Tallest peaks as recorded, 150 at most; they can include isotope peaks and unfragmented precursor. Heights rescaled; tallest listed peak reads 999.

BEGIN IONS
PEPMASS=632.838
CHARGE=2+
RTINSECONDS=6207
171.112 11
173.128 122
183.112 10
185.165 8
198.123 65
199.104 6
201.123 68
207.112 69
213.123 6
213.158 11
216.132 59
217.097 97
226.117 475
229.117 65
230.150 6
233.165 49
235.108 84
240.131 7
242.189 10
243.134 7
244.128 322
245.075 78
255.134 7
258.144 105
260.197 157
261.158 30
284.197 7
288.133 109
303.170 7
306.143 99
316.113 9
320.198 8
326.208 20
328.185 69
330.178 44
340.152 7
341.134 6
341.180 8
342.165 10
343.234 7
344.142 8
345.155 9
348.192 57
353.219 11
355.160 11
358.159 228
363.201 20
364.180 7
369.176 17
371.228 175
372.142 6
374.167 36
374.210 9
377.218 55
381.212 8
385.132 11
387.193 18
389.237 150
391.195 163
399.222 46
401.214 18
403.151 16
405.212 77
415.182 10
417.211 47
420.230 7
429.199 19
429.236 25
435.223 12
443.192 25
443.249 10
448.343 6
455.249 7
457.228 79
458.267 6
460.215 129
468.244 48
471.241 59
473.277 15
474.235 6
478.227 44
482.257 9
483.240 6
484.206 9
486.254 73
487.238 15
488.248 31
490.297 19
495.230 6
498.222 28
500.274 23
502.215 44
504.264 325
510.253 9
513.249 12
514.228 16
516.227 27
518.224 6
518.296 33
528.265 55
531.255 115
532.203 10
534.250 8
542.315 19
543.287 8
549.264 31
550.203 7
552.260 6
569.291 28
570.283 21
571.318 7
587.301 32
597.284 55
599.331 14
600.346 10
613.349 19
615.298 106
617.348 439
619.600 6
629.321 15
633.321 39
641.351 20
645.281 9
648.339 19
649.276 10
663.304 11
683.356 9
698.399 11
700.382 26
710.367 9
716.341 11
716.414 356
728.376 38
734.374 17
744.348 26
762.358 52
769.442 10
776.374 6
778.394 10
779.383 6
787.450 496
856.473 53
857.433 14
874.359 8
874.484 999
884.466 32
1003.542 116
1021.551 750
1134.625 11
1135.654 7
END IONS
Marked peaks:
int AV 171.112
int VL-CO 185.165
int LD-CO 201.123
int FS-CO 207.112
int VL 213.158
a2 216.132
int FS-H2O 217.097
b2-H2O 226.117
int LD 229.117
int IF-CO 233.165
int FS 235.108
int SAV-H2O 240.131
int EL 243.134
b2 244.128
int DE 245.075
int SAV 258.144
y2 260.197
int IF 261.158
int AVL 284.197
int FSA-H2O 288.133
int FSA 306.143
int VLD 328.185
int IFS-H2O 330.178
int IFS 348.192
int LDE 358.159
a3 363.201
y3-H2O 371.228
y3 389.237
b3 391.195
int AVLD 399.222
int FSAV 405.212
y8-NH3++ 429.236
int VLDE 457.228
b4-H2O 460.215
int LDEL 471.241
b4 478.227
y4-H2O 486.254
y4-NH3 487.238
y4 504.264
b5-H2O 531.255
b5 549.264
y5-H2O 599.331
y5 617.348
y6-H2O 698.399
y6 716.414
y7-H2O 769.442
y7 787.450
y8-H2O 856.473
y8 874.484
y9-H2O 1003.542
y9 1021.551
y10 1134.625
Sequence: (+43.01)-SIFSAVLDELK
Match probability: 90%
Calculated mass: 1263.6711 Da
Intensity explained: 79%
Bond coverage: 9 of 10
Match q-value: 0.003
Protein match: Carbamoyl-phosphate synthase [ammonia], mitochondrial (Cps1, P07756)
Location: 1090-1100
Species: Rattus norvegicus

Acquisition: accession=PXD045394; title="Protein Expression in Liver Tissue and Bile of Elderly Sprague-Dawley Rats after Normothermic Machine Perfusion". The biological material was derived from Rattus norvegicus. Experimental condition: strain: Sprague-Dawley; material: liver tissue. Protease used: trypsin. What were the spectra measured on? impact II.